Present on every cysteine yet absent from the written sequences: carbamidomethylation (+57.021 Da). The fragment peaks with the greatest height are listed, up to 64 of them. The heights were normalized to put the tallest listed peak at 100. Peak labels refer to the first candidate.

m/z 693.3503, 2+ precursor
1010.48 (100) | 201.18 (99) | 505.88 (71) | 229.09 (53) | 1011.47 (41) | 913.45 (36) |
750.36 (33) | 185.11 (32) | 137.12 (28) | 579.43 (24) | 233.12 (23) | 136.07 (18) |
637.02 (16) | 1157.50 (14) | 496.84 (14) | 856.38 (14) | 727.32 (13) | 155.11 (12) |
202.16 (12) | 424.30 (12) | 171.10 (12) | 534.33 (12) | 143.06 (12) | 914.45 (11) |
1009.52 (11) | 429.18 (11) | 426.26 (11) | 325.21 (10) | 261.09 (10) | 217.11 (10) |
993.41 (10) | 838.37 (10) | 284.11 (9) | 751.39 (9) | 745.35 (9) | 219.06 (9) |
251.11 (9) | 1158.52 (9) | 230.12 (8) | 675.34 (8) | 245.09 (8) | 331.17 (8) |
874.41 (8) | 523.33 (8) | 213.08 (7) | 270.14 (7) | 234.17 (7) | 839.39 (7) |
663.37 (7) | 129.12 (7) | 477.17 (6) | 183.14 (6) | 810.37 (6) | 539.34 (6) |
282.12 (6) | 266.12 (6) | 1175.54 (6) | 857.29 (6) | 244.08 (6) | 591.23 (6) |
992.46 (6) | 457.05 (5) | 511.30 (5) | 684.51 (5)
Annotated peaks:
155.11: y1
284.11: y2
534.33: y4
663.37: y5
750.36: y6
913.45: y7
1010.48: y8
505.88: y8++
1157.50: y9
579.43: y9++
229.09: b2
137.12: y1-H2O
266.12: y2-H2O
992.46: y8-H2O
993.41: y8-NH3
496.84: y8-H2O++
201.18: a2
684.51: precursor-H2O++
136.07: imm. Y
751.39: y6 isotope
914.45: y7 isotope
1011.47: y8 isotope
1158.52: y9 isotope
Proposed sequence: DIFPYSENK(+8)EK(+8) - 99%
Calculated monoisotopic mass: 1384.6845 Da; Error: +1.1 ppm; From protein: PC4 and SFRS1-interacting protein (PSIP1, O75475); Order not fixed by the main ion series: D1-I2, N8-K9

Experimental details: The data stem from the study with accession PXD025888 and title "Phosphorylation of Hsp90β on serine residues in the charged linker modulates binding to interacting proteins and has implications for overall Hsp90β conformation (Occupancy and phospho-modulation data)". The sample was taken from Homo sapiens. Analysis was carried out on Orbitrap Fusion. Fragment m/z values are accurate only to about 0.5.